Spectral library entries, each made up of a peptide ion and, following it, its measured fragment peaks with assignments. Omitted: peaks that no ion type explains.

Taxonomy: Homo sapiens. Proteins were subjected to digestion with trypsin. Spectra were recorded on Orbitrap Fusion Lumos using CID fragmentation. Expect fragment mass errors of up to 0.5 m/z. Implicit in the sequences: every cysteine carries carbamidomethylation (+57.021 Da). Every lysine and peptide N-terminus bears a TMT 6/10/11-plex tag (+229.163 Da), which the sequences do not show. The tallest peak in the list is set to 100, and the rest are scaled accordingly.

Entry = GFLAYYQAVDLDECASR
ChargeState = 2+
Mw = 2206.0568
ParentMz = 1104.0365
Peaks
434.20 | 31 = b2
519.31 | 19 = a3
547.19 | 61 = b3
618.33 | 80 = b4
619.34 | 32 = b4 iso1
622.28 | 82 = y5
623.29 | 36 = y5 iso1
781.45 | 72 = b5
782.35 | 24 = b5 iso1
850.29 | 100 = y7
851.37 | 67 = y7 iso1
878.45 | 16 = y15-H2O++
944.51 | 52 = b6
945.52 | 36 = b6 iso1
965.46 | 37 = y8
1072.54 | 54 = b7
1135.49 | 49 = y10
1136.48 | 28 = y10 iso1
1143.55 | 30 = b8
1242.76 | 32 = b9
1246.44 | 25 = y11-NH3
1247.31 | 23 = y11-NH3 iso1
1263.59 | 28 = y11
1264.59 | 19 = y11 iso1
1357.71 | 57 = b10
1426.62 | 48 = y12
1585.89 | 26 = b12
1589.81 | 29 = y13
1660.71 | 19 = y14
//
P(correct): 99%

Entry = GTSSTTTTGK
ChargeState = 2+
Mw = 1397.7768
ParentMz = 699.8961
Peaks
376.42 | 16 = y1
388.22 | 14 = b2
433.24 | 37 = y2
475.21 | 16 = b3
534.31 | 30 = y3
562.15 | 19 = b4
635.35 | 42 = y4
636.21 | 12 = y4 iso1
663.29 | 31 = b5
691.18 | 100 = precursor-H2O++
736.35 | 35 = y5
764.34 | 20 = b6
837.31 | 33 = y6 or a7
847.31 | 7 = b7-H2O
865.29 | 11 = b7
924.51 | 23 = y7
966.43 | 16 = b8
1011.54 | 21 = y8
1012.44 | 8 = y8 iso1
1112.61 | 10 = y9
//
P(correct): 99%

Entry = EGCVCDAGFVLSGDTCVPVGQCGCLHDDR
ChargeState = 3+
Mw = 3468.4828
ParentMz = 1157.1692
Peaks
539.78 | 8 = b8++
542.20 | 13 = y4
609.37 | 10 = y10++
613.46 | 17 = b9++
655.33 | 8 = y5
675.37 | 13 = b4
707.73 | 85 = y12++
757.16 | 11 = y13++
872.41 | 16 = y7
873.47 | 8 = y7 iso1
950.46 | 34 = b6
951.47 | 15 = b6 iso1
1017.36 | 7 = y18++
1021.43 | 19 = b7
1022.51 | 11 = b7 iso1
1032.38 | 18 = y8
1033.48 | 15 = y8 iso1
1073.68 | 9 = y19++
1078.51 | 29 = b8
1079.48 | 21 = b8 iso1
1217.55 | 29 = y10
1218.48 | 26 = y10 iso1
1225.56 | 28 = b9
1226.51 | 26 = b9 iso1
1324.62 | 40 = b10
1325.62 | 38 = b10 iso1
1396.60 | 8 = y12-NH3
1397.66 | 7 = y12-NH3 iso1
1413.61 | 100 = y12
1437.63 | 31 = b11
1438.63 | 37 = y26-H2O++
1512.65 | 8 = y13
1513.72 | 9 = y13 iso1
1524.75 | 11 = b12
1696.67 | 14 = b14
//
P(correct): 99%